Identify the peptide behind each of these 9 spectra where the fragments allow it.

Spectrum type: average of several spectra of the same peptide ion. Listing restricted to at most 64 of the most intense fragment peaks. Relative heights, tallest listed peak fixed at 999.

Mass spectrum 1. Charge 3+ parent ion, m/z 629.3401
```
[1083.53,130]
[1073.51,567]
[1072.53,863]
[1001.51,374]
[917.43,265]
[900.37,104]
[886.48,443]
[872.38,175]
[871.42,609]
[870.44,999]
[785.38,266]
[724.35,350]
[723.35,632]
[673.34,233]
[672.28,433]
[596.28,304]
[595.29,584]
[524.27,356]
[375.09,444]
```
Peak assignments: 524.27 = y4; 595.29 = y5; 723.35 = y6; 870.44 = y7; 1083.53 = y9; 886.48 = y15²⁺; 375.09 = b3; 917.43 = b8; 672.28 = b6-H2O; 785.38 = b7-H2O; 900.37 = b8-NH3; 596.28 = y5 iso1; 673.34 = b6-H2O iso1; 724.35 = y6 iso1; 871.42 = y7 iso1
Assignment: NPYITTLNVFQAYTLK [0.99]
Calculated mass: 1884.9985 Da
Order not fixed by the main ion series: P2-Y3, I4-L7, Y13-K16

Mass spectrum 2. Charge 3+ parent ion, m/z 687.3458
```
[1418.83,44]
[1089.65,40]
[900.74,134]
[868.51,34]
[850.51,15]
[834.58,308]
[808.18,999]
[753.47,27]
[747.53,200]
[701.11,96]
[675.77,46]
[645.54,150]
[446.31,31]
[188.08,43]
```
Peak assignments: 747.53 = y7; 834.58 = y8; 645.54 = y12²⁺; 1418.83 = y13; 808.18 = y15²⁺; 900.74 = y17²⁺; 446.31 = b4; 1089.65 = b10; 701.11 = y13-H2O²⁺; 753.47 = b7-H2O
Assignment: MEGKPVEGFNHSTSSLLAR [0.90]
Calculated mass: 2059.0157 Da
Order not fixed by the main ion series: M1-E2, G3-K4, P5-V6, G8-N10, T13-R19

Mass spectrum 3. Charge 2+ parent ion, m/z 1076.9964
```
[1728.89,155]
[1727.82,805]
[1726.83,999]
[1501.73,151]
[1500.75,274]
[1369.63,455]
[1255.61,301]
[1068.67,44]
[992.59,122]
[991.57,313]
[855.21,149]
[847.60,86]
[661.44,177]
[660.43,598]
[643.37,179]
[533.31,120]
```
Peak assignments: 660.43 = y5; 991.57 = y8; 1255.61 = y10; 1369.63 = y11; 1500.75 = y12; 1726.83 = y14; 643.37 = y5-NH3; 855.21 = y14-H2O²⁺; 661.44 = y5 iso1; 992.59 = y8 iso1; 1501.73 = y12 iso1; 1727.82 = y14 iso1
Assignment: LVDVPEMNYTSEDQPYPR [0.90]
Calculated mass: 2151.9783 Da
Order not fixed by the main ion series: L1-V4, P5-E6, Y9-T10, S11-D13, Q14-R18

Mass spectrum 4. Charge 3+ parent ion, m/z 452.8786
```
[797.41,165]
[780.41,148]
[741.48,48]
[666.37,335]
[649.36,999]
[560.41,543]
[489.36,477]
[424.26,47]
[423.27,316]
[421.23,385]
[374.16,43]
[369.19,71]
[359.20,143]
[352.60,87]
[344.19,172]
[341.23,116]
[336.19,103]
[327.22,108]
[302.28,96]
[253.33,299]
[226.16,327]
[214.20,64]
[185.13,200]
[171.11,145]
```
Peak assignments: 489.36 = y4; 560.41 = y5; 666.37 = b6; 797.41 = b7; 359.20 = y3-NH3; 226.16 = b2-H2O; 421.23 = b4-NH3; 780.41 = b7-NH3
Assignment: QDHGLDMALDNK [0.90]
Calculated mass: 1355.6140 Da
Order not fixed by the main ion series: Q1-D6, L9-K12

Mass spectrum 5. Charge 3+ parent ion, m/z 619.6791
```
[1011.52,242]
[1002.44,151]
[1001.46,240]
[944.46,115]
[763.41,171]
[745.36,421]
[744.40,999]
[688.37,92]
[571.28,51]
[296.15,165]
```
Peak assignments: 744.40 = y7; 944.46 = y9; 1001.46 = y10; 296.15 = b3; 571.28 = y5-NH3; 745.36 = y7 iso1; 1002.44 = y10 iso1
Assignment: PVVFSLAAAGEAGVSNVLR [0.60]; none of these [0.40]

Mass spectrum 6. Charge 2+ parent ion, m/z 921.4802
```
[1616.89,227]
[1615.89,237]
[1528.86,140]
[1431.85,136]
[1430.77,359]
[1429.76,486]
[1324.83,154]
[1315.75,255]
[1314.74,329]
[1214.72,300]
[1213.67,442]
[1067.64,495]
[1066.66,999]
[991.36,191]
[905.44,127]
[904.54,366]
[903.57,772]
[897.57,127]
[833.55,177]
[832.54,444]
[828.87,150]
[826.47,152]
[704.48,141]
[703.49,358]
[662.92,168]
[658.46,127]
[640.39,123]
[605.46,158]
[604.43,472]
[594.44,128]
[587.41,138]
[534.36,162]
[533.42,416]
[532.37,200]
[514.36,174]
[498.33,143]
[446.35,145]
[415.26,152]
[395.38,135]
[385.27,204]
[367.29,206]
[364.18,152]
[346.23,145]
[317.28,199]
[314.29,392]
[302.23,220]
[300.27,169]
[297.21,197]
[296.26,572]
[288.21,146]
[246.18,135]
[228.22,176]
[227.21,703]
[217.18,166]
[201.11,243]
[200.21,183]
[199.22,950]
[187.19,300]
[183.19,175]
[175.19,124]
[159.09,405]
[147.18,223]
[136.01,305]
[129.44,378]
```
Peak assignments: 147.18 = y1; 246.18 = y2; 317.28 = y3; 446.35 = y4; 533.42 = y5; 604.43 = y6; 703.49 = y7; 832.54 = y8; 903.57 = y9; 1066.66 = y10; 1213.67 = y11; 1314.74 = y12; 1429.76 = y13; 1528.86 = y14; 1615.89 = y15; 227.21 = b2; 314.29 = b3; 300.27 = y3-NH3; 587.41 = y6-NH3; 296.26 = b3-H2O; 395.38 = b4-H2O; 199.22 = a2; 385.27 = a4; 136.01 = imm Y; 534.36 = y5 iso1; 605.46 = y6 iso1; 704.48 = y7 iso1; 833.55 = y8 iso1; 904.54 = y9 iso1; 1067.64 = y10 iso1; 1214.72 = y11 iso1; 1315.75 = y12 iso1; 1430.77 = y13 iso1; 1616.89 = y15 iso1
Assignment: LLSVDTFYAEVASEAVK [0.99]
Calculated mass: 1840.9458 Da
Order not fixed by the main ion series: none

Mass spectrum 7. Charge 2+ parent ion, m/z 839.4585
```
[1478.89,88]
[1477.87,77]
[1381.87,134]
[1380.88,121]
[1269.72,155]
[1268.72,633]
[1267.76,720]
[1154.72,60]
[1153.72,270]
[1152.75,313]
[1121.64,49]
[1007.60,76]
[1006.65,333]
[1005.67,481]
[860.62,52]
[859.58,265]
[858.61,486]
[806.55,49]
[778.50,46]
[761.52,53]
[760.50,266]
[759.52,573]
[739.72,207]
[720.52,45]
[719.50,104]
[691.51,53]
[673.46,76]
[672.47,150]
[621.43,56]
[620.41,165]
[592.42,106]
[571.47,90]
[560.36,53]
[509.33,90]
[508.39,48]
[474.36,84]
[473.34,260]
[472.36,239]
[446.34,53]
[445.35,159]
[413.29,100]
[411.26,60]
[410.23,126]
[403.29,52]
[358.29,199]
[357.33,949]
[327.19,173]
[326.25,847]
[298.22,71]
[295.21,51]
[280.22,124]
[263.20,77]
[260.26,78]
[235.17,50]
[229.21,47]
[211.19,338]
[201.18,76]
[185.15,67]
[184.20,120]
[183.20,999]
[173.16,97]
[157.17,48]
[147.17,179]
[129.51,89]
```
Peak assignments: 147.17 = y1; 260.26 = y2; 357.33 = y3; 472.36 = y4; 571.47 = y5; 672.47 = y6; 759.52 = y7; 858.61 = y8; 1005.67 = y9; 1152.75 = y10; 1267.76 = y11; 1380.88 = y12; 1477.87 = y13; 739.72 = y13²⁺; 201.18 = b2; 298.22 = b3; 673.46 = b6; 183.20 = b2-H2O; 280.22 = b3-H2O; 508.39 = b5-H2O; 509.33 = b5-NH3; 173.16 = a2; 358.29 = y3 iso1; 760.50 = y7 iso1; 859.58 = y8 iso1; 1153.72 = y10 iso1; 1268.72 = y11 iso1; 1478.89 = y13 iso1
Assignment: LSPIDFFVSTVDPLK [0.99]
Calculated mass: 1676.9025 Da
Order not fixed by the main ion series: L1-S2

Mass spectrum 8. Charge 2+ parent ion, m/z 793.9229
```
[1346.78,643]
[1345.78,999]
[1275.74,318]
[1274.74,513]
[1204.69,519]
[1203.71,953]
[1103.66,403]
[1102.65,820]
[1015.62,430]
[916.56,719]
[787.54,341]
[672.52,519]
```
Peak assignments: 672.52 = y6; 787.54 = y7; 916.56 = y8; 1015.62 = y9; 1102.65 = y10; 1203.71 = y11; 1274.74 = y12; 1345.78 = y13; 1103.66 = y10 iso1; 1204.69 = y11 iso1; 1275.74 = y12 iso1; 1346.78 = y13 iso1
Assignment: LQAATSVEDALEIAR [0.99]
Calculated mass: 1585.8312 Da
Order not fixed by the main ion series: L1-Q2, A10-R15

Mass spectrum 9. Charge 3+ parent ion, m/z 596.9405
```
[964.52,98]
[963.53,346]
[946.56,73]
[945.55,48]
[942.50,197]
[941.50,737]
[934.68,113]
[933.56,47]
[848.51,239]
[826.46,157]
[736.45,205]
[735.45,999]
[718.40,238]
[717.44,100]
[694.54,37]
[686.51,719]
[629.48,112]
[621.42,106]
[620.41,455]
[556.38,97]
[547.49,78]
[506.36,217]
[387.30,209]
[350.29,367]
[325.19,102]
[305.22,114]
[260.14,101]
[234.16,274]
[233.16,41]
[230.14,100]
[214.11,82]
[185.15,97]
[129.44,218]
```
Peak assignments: 234.16 = y2; 305.22 = y3; 506.36 = y5; 620.41 = y6; 735.45 = y7; 848.51 = y8; 963.53 = y9; 350.29 = b3; 826.46 = b7; 941.50 = b8; 717.44 = y7-H2O; 718.40 = y7-NH3; 945.55 = y9-H2O; 946.56 = y9-NH3; 233.16 = b2-H2O; 621.42 = y6 iso1; 736.45 = y7 iso1; 942.50 = b8 iso1; 964.52 = y9 iso1
Assignment: LHVEDTMDIDNSNASK [0.99]
Calculated mass: 1787.7996 Da
Order not fixed by the main ion series: L1-V3, E4-M7, S12-N13, S15-K16

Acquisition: Source organism: Zea mays. Method used for fragmentation: HCD. Fragment masses are of low resolution, good to about 0.5 m/z.